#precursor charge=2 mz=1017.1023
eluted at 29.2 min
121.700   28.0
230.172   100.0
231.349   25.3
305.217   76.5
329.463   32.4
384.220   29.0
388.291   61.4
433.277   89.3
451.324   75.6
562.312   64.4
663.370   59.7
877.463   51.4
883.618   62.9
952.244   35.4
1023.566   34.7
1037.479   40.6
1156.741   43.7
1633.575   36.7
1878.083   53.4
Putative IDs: {"[TMTpro]-QETVDC[Carbamidomethyl]LK[TMTpro]K[TMTpro]": "99%"}
Elemental formula: C70[13C]21H156N16[15N]6O26S; Theoretical neutral mass: 2032.1808 Da; Error: +4.5 ppm; Matched intensity: 56%; Bond coverage: 7 of 8; Residues the ladder does not order: V4-D5
Fragment annotation:
305.217 → cleaved tag
433.277 → b1+
451.324 → y1+
562.312 → b2+
663.370 → b3+
877.463 → b5+
883.618 → y2+
1037.479 → b6+
1156.741 → y4+

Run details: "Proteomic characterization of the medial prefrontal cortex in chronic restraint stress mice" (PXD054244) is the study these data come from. The specimen is from Mus musculus. Recorded for this sample: material: medial prefrontal cortex. The proteins had been digested by trypsin. Spectra were acquired on Orbitrap Fusion Lumos.